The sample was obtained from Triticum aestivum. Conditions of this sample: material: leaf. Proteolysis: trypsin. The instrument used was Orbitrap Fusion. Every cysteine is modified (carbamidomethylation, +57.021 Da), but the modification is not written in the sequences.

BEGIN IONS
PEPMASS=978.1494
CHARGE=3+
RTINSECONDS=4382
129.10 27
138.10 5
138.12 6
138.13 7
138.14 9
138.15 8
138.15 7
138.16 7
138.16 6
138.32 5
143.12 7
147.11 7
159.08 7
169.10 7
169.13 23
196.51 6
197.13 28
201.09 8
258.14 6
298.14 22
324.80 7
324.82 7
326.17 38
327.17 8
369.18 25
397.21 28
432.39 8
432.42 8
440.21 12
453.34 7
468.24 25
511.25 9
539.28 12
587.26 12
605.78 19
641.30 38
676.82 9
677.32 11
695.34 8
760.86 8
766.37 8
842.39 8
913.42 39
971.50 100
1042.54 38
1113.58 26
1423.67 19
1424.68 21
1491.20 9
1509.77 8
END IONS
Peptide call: KEEAEPSAAPAEAAAPVEAAAPAAEVVEEK
Reliability: 90%
Modified residues: none
Theoretical neutral mass: 2931.4349 Da
Precursor mass error: -2.9 ppm
Intensity explained: 83%
Bonds covered: 13 of 29
Precursor neutral mass: 2931.426 Da
Order not shown by the fragments: K1-E2, E3-E5, P6-A8, P10-E12, V17-A19, P22-E29
Peaks accounted for:
- 129.10: y1-H2O
- 147.11: y1
- 159.08: int. SA
- 169.10: int. AP
- 169.13: int. PV-CO
- 197.13: int. PV
- 201.09: int. EA
- 258.14: b2
- 298.14: int. AEP
- 326.17: int. PVE
- 327.17: int. PSAA
- 369.18: b3-H2O
- 397.21: int. APVE
- 440.21: b4-H2O
- 468.24: int. PVEAA
- 511.25: int. PAEAAA
- 539.28: int. PVEAAA
- 587.26: b5
- 605.78: b12²⁺
- 641.30: b13²⁺
- 676.82: b14²⁺
- 677.32: b14²⁺ isotope
- 760.86: b16²⁺
- 842.39: b8
- 913.42: b9
- 971.50: y9
- 1042.54: y10
- 1113.58: y11
- 1423.67: b15
- 1424.68: b15 isotope
- 1509.77: y15